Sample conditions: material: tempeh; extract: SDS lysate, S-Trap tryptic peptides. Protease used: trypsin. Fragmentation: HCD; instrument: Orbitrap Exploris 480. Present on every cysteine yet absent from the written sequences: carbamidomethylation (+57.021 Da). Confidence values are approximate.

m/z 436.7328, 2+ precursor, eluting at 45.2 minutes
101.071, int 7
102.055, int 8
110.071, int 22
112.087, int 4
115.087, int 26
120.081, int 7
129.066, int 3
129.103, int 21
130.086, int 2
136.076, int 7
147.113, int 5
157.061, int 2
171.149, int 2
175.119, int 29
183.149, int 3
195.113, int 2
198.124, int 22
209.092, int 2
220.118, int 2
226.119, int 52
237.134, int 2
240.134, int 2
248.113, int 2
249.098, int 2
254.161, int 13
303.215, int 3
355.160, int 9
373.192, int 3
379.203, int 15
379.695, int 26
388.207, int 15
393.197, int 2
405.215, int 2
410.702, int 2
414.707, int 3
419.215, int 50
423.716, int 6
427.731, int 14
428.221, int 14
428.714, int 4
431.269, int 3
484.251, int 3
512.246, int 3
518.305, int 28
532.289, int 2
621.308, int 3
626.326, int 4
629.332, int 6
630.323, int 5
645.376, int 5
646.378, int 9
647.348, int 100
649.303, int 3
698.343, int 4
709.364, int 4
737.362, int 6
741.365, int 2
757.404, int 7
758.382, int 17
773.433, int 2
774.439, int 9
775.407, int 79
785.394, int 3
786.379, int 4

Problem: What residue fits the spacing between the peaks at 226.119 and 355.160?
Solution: Observed difference: 129.041. Matching residue: glutamate (E). Residue mass: 129.043.

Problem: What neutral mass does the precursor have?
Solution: Using (m/z − 1.00728) × 2, the mass is 871.451 Da.

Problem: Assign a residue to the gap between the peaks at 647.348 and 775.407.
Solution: Here the gap is 128.059, a match for glutamine (Q) with its residue mass of 128.059.

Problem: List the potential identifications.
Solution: PQESQKR (99%)

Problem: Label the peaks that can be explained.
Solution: 647.348 y(5), 775.407 y(6), 226.119 b(2), 175.119 y(1), 518.305 y(4), 379.695 y(6)-NH3²⁺, 198.124 a(2), 758.382 y(6)-NH3, 388.207 y(6)²⁺, 379.203 y(6)-H2O²⁺, 427.731 prec-H2O²⁺, 428.221 prec-NH3²⁺, 355.160 b(3), 102.055 imm. E, 101.071 imm. Q, 629.332 y(5)-H2O, 630.323 y(5)-NH3, 698.343 b(6), 112.087 imm. R-NH3, 303.215 y(2), 431.269 y(3), 209.092 b(2)-NH3

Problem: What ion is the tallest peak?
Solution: Peak at m/z 647.348, assigned y(5): the last 5 residues (ESQKR), charge 1+.

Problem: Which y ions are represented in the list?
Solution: y1, y2, y3, y4, y5 and y6.